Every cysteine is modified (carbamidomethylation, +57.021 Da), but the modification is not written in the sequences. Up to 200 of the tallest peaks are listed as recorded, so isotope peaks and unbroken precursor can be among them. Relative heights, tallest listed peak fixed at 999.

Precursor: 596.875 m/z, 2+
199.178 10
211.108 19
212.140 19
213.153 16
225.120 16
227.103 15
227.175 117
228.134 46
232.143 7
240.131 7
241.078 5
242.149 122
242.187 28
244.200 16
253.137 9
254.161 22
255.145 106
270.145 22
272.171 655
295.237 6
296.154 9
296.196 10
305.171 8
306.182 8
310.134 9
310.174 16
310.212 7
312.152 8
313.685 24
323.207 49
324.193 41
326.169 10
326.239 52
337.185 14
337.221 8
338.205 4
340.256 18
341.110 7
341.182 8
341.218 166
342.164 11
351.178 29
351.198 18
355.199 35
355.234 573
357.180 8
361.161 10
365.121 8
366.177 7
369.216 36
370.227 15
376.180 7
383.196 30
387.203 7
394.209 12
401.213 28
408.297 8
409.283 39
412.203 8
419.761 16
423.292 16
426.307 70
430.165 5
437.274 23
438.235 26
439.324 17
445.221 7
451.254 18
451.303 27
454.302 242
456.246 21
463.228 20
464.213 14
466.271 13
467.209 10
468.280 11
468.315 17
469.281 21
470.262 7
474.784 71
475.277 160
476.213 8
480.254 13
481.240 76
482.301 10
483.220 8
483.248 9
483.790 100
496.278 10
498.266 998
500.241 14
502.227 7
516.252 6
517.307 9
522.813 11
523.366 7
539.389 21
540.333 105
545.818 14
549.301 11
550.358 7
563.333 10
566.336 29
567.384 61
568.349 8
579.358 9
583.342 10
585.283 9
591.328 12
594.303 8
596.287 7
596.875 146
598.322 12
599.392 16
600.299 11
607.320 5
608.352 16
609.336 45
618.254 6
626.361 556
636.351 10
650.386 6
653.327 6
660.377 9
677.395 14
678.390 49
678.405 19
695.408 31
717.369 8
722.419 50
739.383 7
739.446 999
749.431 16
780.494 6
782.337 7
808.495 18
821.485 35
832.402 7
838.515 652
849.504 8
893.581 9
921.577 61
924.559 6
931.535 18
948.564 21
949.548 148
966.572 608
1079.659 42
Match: LLQVLKPEPR
ID confidence: 99%
Also possible: none
PTMs: none
Elemental formula: C55H97N15O14
Theoretical neutral mass: 1191.7339 Da
Explained intensity: 84%
Residues the ladder does not order: P9-R10
Peak assignments: [(199.178, "a2"), (227.103, "int(PE)"), (227.175, "b2"), (228.134, "int(QV)"), (242.149, "int(LQ)"), (242.187, "int(LK)"), (254.161, "y2-H2O"), (255.145, "y2-NH3"), (272.171, "y2"), (305.171, "y5-NH3(2+)"), (313.685, "y5(2+)"), (337.185, "int(KPE-H2O)"), (337.221, "b3-H2O"), (338.205, "b3-NH3"), (341.218, "int(LQV)"), (355.199, "int(KPE)"), (355.234, "b3"), (370.227, "y6(2+)"), (401.213, "y3"), (419.761, "y7(2+)"), (426.307, "a4"), (437.274, "b4-NH3"), (454.302, "b4"), (468.280, "int(LKPE)"), (474.784, "y8-H2O(2+)"), (475.277, "y8-NH3(2+)"), (480.254, "y4-H2O"), (481.240, "y4-NH3"), (483.790, "y8(2+)"), (498.266, "y4"), (539.389, "a5"), (540.333, "y9(2+)"), (550.358, "b5-NH3"), (567.384, "b5"), (596.875, "precursor(2+)"), (608.352, "y5-H2O"), (609.336, "y5-NH3"), (626.361, "y5"), (722.419, "y6-NH3"), (739.446, "y6"), (821.485, "y7-NH3"), (838.515, "y7"), (893.581, "a8"), (921.577, "b8"), (948.564, "y8-H2O"), (949.548, "y8-NH3"), (966.572, "y8"), (1079.659, "y9")]

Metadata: Origin (species): Arabidopsis thaliana. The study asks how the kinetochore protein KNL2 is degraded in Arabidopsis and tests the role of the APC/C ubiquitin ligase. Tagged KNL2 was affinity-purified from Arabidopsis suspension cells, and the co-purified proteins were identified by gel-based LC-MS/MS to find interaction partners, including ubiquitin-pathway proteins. Conditions of this sample: extract: IgG bead affinity purification, in-gel tryptic digest. Proteolytic enzyme: trypsin. Instrument | maXis.